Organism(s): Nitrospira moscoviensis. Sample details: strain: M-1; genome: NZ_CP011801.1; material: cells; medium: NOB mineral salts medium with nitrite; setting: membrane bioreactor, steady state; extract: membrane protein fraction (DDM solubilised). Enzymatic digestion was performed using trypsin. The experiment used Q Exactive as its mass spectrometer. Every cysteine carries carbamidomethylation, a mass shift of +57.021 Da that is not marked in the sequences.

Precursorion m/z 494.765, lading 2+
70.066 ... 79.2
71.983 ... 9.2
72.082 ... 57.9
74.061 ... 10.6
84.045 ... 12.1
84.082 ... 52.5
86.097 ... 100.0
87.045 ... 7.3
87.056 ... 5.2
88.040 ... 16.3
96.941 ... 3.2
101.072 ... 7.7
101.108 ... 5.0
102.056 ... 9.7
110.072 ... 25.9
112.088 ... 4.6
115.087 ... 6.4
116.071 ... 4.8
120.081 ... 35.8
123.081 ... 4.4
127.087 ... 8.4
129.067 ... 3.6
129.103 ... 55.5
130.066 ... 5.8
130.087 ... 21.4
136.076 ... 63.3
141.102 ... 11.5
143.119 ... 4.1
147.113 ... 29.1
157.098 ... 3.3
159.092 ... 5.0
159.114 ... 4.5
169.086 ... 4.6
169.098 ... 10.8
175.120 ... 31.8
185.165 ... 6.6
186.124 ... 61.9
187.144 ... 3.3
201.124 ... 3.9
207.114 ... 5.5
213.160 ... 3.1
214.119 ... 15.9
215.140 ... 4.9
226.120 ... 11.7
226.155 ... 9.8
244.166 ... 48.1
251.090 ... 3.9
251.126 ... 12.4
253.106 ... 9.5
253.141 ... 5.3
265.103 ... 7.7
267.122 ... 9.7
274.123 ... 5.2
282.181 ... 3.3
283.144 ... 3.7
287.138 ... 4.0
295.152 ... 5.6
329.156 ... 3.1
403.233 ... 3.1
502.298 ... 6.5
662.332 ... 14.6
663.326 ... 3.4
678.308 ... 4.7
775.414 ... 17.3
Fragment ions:
y1: 175.120
y3: 403.233
y4: 502.298
y5: 662.332
y6: 775.414
b2: 214.119
a1: 87.056
a2: 186.124
immonium V: 72.082
immonium L/I: 86.097
immonium D: 88.040
immonium R-NH3: 112.088
Peptide matches:
  NVLCVIDR (prob. 0.99)
Elemental formula: C41H73N13O13S; Monoisotopic mass: 987.5172 Da; Backbone bonds with an ion: 5 of 7; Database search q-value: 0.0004